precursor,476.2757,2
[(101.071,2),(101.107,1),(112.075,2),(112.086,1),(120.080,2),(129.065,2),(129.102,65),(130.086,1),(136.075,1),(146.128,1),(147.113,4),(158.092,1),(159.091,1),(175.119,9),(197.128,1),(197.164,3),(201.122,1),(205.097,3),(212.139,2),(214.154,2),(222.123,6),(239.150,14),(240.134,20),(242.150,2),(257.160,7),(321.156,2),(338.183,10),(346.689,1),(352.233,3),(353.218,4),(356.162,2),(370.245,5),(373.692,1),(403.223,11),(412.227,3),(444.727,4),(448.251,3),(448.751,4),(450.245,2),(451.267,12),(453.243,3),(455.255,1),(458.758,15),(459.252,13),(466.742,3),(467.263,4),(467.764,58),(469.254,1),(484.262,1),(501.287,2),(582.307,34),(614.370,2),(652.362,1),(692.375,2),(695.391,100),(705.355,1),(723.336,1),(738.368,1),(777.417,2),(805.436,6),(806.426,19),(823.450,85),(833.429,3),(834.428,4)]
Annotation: y1 +R at 175.119 | y2 +Y at 338.183 | y3 +I at 451.267 | y4 +M at 582.307 | y5 +L at 695.391 | y6 +Q at 823.450 | y6 2+ at 412.227 | b2 +KQ at 257.160 | b3 +L at 370.245 | b4 +M at 501.287 | b5 +I at 614.370 | y1-NH3 at 158.092 | y2-NH3 at 321.156 | y6-NH3 at 806.426 | b2-H2O at 239.150 | b2-NH3 at 240.134 | b3-H2O at 352.233 | b3-NH3 at 353.218 | b4-NH3 at 484.262 | a1 at 101.107 | p-NH3 2+ at 467.764 | int(QL-CO) at 214.154 | int(QL) at 242.150 | imm Q at 101.071 | imm R-NH3 at 112.086 | imm Y at 136.075
Suggested sequence: KQLMIYR, 99%
Mods: none
Molecular formula: C43H74N12O10S
Calculated monoisotopic mass: 950.5372 Da
Mass error: -0.3 ppm
Matched intensity: 69%
Measured neutral mass: 950.537 Da
Order not fixed by the main ion series: none

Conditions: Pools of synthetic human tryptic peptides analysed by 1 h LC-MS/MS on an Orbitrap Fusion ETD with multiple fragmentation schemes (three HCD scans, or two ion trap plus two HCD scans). Fragment ions were generated by HCD. Material: synthetic peptides.